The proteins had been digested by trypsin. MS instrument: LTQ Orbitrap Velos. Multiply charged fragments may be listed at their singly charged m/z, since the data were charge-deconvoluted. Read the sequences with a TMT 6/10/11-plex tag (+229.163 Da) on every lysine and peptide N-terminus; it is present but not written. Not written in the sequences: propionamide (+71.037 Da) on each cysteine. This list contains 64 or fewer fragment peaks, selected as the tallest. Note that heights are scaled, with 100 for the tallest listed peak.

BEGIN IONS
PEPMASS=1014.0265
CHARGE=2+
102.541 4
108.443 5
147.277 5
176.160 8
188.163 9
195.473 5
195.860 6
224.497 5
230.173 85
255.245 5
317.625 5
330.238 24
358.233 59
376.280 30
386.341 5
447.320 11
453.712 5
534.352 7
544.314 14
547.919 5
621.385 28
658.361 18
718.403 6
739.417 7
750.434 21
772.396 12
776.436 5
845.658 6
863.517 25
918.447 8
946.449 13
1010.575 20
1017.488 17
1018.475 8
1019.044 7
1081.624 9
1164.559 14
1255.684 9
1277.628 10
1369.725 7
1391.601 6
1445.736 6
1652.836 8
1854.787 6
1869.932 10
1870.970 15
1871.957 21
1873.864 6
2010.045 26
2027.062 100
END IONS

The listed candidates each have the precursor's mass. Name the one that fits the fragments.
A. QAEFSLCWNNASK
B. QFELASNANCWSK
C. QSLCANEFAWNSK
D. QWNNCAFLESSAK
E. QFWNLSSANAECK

Answer: D
b and y ions matched: 3 for A, 2 for B, 2 for C, 17 for D and 3 for E.

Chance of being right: 0.99
Peak annotations:
tag ion: 230.173
a1: 330.238
b1: 358.233
y1: 376.280
y2: 447.320
y3: 534.352
b2: 544.314
y4: 621.385
b3: 658.361
y5: 750.434
b4: 772.396
y6: 863.517
b5: 946.449
y7: 1010.575
b6: 1017.488
y8: 1081.624
b7: 1164.559
y9: 1255.684
b8: 1277.628
y10: 1369.725
y12-NH3: 1652.836
parent: 2027.062